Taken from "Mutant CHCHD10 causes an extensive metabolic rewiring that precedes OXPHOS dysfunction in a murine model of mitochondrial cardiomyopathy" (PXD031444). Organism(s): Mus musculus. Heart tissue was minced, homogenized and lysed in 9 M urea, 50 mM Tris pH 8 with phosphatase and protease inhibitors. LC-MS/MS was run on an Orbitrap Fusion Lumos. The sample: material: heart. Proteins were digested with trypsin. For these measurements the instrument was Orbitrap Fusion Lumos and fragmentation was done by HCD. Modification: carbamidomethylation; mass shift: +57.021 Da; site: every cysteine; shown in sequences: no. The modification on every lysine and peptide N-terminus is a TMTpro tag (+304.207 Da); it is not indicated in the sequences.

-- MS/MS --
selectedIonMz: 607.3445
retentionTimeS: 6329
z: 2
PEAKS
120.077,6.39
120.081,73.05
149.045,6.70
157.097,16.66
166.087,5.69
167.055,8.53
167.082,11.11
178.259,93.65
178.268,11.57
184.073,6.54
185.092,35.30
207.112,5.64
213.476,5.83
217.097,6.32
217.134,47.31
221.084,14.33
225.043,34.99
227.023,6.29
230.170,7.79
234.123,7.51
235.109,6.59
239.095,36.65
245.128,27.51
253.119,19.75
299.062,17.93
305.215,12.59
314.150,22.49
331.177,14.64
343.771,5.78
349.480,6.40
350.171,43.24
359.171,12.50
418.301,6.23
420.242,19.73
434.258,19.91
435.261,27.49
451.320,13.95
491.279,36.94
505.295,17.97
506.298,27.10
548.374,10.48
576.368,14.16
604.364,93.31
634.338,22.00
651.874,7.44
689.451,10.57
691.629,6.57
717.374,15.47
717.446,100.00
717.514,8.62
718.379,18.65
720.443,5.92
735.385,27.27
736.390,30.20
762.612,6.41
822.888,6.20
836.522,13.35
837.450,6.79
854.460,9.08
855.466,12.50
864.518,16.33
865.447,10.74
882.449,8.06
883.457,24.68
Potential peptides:
1. DAILFPSF [50%]
2. DALLFPSF [50%]
Mass alone cannot separate the I and L versions.
Observed mass: 1212.674 Da
Ions assigned (first sequence): F immonium (120.081), y1 (166.087), y2-H2O (235.109), y2 (253.119), intact tag (305.215), y3 (350.171), b1 (420.242), b2 (491.279), a3 (576.368), b3 (604.364), a4 (689.451), b4 (717.446), a5 (836.522), b5 (864.518)